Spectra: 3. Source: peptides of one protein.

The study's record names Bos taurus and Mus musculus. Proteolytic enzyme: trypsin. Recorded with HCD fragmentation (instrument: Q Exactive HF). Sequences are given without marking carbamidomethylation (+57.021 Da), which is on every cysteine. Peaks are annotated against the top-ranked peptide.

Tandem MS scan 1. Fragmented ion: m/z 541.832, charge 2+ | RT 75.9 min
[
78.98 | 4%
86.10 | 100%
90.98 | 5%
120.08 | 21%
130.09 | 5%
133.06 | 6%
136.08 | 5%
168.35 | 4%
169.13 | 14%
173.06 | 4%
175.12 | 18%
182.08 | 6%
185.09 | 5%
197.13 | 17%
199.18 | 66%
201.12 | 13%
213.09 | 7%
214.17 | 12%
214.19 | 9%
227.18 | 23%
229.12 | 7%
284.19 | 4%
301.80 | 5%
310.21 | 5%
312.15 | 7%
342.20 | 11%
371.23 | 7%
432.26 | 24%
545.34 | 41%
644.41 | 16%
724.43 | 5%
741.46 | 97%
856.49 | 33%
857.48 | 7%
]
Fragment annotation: y1 = 175.12, y4 = 432.26, y5 = 545.34, y6 = 644.41, y7 = 741.46, y7++ = 371.23, y8 = 856.49, b2 = 227.18, b3 = 342.20, y7-NH3 = 724.43, a2 = 199.18, internal PV-CO = 169.13, internal DP-CO = 185.09, internal PV = 197.13, internal SL = 201.12, internal DP = 213.09, internal LD = 229.12, internal PVL = 310.21, internal DPV = 312.15, L/I immonium = 86.10
Rank 1: LLDPVLGSLR [0.99]

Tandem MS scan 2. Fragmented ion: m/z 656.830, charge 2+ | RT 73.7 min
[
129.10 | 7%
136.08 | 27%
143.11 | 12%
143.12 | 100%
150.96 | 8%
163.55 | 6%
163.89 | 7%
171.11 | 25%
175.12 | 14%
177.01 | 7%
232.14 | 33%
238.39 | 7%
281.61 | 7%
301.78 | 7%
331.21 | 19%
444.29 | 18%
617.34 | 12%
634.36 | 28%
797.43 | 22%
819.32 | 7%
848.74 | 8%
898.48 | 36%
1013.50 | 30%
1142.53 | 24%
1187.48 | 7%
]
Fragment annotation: y1 = 175.12, y2 = 232.14, y3 = 331.21, y4 = 444.29, y5 = 634.36, y6 = 797.43, y7 = 898.48, y8 = 1013.50, y9 = 1142.53, b2 = 171.11, y5-NH3 = 617.34, a2 = 143.12, Y immonium = 136.08
Rank 1: GIEDTYW(kyn)LVGR [0.90]

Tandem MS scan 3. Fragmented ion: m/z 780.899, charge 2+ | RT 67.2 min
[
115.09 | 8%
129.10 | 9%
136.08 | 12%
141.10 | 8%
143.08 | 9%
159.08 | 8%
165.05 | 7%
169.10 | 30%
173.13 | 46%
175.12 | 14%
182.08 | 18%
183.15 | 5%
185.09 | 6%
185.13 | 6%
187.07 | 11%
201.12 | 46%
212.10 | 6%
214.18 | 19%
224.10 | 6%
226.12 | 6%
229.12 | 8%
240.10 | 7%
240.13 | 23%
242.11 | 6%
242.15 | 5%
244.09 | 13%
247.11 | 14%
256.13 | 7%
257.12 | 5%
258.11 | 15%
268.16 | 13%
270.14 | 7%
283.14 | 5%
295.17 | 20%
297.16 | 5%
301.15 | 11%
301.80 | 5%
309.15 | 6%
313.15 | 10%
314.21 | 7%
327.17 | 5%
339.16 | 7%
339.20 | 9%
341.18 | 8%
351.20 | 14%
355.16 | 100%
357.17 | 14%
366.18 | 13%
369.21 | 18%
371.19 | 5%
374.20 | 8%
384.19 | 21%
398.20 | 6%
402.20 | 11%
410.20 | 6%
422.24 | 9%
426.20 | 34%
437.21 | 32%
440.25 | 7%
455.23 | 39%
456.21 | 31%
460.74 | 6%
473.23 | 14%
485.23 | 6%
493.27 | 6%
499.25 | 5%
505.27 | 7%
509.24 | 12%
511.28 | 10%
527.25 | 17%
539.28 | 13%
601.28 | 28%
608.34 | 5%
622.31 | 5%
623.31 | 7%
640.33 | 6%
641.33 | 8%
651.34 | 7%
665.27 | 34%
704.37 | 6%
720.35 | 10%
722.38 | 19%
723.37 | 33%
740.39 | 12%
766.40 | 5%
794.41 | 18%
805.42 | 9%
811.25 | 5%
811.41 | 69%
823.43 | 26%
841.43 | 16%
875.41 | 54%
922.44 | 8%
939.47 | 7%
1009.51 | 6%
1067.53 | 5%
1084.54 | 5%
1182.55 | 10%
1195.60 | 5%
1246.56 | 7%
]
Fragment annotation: y1 = 182.08, y2 = 295.17, y6 = 623.31, y7 = 720.35, b2 = 143.08, b4 = 301.15, b5 = 402.20, b6 = 473.23, b8 = 641.33, b9 = 740.39, b10 = 841.43, b12 = 1009.51, b14 = 1195.60, b4-H2O = 283.14, b5-H2O = 384.19, b6-H2O = 455.23, b9-H2O = 722.38, b10-H2O = 823.43, a2 = 115.09, a5 = 374.20, Y immonium = 136.08
Rank 1: AAGTTAPAVTPAADALY [0.99]

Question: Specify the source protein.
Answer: Retinal guanylyl cyclase 1 (Gucy2e, P52785, Mus musculus).

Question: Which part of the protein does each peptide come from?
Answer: AAGTTAPAVTPAADALY (160-176), LLDPVLGSLR (422-431), GIEDTYWLVGR (1052-1062).

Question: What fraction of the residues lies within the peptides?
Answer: That is 38 of 1108 residues, so 3%.